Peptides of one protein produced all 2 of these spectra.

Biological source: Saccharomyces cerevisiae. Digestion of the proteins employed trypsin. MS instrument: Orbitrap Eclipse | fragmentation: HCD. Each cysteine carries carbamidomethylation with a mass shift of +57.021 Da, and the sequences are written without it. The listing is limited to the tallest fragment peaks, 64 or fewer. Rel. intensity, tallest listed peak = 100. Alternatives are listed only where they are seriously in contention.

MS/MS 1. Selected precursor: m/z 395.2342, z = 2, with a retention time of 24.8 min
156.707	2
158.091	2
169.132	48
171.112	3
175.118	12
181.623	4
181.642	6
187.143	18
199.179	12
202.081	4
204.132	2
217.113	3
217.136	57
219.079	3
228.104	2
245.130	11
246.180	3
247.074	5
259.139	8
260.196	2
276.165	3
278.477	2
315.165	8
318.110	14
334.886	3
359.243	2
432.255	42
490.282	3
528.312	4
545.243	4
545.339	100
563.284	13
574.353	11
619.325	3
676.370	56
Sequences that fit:
1) IMLGVTR - almost certain, 99%
Fragment assignments: 158.091 (y1-17) | 171.112 (internal LG) | 175.118 (y1) | 217.136 (a2) | 245.130 (b2) | 259.139 (y2-17) | 276.165 (y2) | 432.255 (y4) | 528.312 (y5-17) | 545.339 (y5)

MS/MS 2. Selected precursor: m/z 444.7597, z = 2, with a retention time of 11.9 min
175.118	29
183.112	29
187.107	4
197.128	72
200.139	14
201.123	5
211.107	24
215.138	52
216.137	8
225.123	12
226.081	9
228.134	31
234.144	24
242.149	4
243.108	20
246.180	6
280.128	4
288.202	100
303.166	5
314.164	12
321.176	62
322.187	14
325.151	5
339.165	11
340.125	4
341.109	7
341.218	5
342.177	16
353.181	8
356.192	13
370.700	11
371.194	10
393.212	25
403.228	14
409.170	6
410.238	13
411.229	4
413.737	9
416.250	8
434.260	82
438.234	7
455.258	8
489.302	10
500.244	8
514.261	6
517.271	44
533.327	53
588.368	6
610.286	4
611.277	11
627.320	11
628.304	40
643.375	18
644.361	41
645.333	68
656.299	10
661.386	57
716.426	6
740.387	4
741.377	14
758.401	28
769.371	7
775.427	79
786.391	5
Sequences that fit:
1) LNQVLSSK - almost certain, 99%
Fragment assignments: 183.112 (internal LS-18) | 200.139 (a2) | 201.123 (internal LS) | 211.107 (b2-17) | 228.134 (b2) | 234.144 (y2) | 243.108 (internal NQ) | 303.166 (y3-18) | 321.176 (y3) | 339.165 (b3-17) | 341.218 (internal QVL) | 342.177 (internal NQV) | 356.192 (b3) | 416.250 (y4-18) | 434.260 (y4) | 438.234 (b4-17) | 455.258 (b4) | 533.327 (y5) | 643.375 (y6-18) | 644.361 (y6-17) | 661.386 (y6) | 758.401 (y7-17) | 775.427 (y7)

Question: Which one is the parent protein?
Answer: Serine/threonine-protein kinase ENV7 (ENV7, Q12003).

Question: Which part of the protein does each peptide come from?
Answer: IMLGVTR (149-155), LNQVLSSK (275-282).

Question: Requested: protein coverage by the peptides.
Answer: Residue count: 15 covered of 364 total (4%).